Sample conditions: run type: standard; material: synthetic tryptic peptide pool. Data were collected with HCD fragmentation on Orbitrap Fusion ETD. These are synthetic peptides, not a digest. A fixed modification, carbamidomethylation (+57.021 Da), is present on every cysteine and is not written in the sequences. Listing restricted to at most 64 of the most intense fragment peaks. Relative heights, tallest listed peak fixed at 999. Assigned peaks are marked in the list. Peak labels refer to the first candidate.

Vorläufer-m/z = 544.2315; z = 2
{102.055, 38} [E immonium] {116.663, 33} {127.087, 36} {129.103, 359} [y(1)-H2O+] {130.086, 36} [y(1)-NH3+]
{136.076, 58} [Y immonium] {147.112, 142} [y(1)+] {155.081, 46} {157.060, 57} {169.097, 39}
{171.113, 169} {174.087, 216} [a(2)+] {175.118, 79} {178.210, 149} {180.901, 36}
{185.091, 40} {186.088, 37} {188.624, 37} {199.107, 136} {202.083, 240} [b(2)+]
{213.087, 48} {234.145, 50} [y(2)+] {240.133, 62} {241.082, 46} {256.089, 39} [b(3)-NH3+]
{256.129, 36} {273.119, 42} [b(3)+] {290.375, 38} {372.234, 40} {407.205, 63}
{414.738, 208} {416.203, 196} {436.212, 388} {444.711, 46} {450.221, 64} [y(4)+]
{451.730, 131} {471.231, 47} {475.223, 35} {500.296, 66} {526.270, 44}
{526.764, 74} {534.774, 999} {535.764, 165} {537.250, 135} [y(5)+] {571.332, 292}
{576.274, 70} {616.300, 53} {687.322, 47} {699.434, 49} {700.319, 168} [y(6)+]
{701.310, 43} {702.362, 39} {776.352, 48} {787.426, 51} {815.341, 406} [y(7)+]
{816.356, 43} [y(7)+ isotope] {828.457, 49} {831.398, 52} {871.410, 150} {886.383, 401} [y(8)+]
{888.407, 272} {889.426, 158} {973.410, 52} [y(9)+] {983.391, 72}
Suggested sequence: NSADYSSESK
Probability correct: 0.99
Formula: C43H66N12O21 | Calculated mass: 1086.4465 Da | Precursor mass error: +1.7 ppm | Matched intensity: 33% | Neutral mass: 1086.448 Da